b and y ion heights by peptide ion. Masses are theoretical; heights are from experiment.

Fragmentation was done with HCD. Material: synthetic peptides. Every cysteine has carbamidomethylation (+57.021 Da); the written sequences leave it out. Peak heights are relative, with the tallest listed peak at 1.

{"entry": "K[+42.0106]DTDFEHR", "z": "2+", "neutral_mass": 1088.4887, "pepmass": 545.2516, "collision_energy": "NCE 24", "mz": [175.12,286.14,312.18,387.19,402.69,441.22,502.21,588.29,649.28,703.32,778.33,804.36,915.38,919.39], "intensity": [0.20,0.77,0.38,0.21,0.18,0.18,0.25,0.49,0.07,0.26,0.07,1.00,0.14,0.61], "ann": ["y1","b2","y2","b3","y6(2+)","y3","b4","y4","b5","y5","b6","y6","b7","y7"]}

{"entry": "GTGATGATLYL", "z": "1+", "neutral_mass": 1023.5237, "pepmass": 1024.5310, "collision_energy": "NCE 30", "mz": [287.14,295.17,388.18,445.20,516.24,617.29,730.37,893.44], "intensity": [0.84,1.00,0.81,0.35,0.68,0.90,0.74,0.52], "ann": ["b4","y2","b5","b6","b7","b8","b9","b10"]}

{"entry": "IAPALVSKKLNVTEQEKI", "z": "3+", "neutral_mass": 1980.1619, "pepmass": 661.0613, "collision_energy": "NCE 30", "mz": [132.10,185.13,260.20,282.18,353.22,466.30,517.30,601.34,646.34,708.91,747.39,758.44,814.98,846.46,850.50,899.03,934.55,960.50,1073.58,1201.68], "intensity": [0.04,0.38,0.15,0.31,0.08,0.04,0.04,0.04,0.08,0.35,0.15,0.46,0.46,0.08,0.31,1.00,0.15,0.08,0.08,0.04], "ann": ["y1","b2","y2","b3","b4","b5","y4","y10(2+)","y5","y12(2+)","y6","y13(2+)","y14(2+)","y7","y15(2+)","y16(2+)","y17(2+)","y8","y9","y10"]}

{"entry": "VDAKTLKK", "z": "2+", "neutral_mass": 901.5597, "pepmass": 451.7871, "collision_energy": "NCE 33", "mz": [147.11,215.10,245.17,258.14,275.21,286.14,309.22,344.74,388.29,402.25,414.23,489.34,515.28,617.43,628.37,688.47,756.46,803.50], "intensity": [0.90,0.78,0.03,0.06,0.40,0.07,0.13,0.60,0.17,0.67,0.07,0.80,0.24,0.29,0.15,0.71,0.08,1.00], "ann": ["y1","b2","y4(2+)","b5(2+)","y2","b3","y5(2+)","y6(2+)","y3","y7(2+)","b4","y4","b5","y5","b6","y6","b7","y7"]}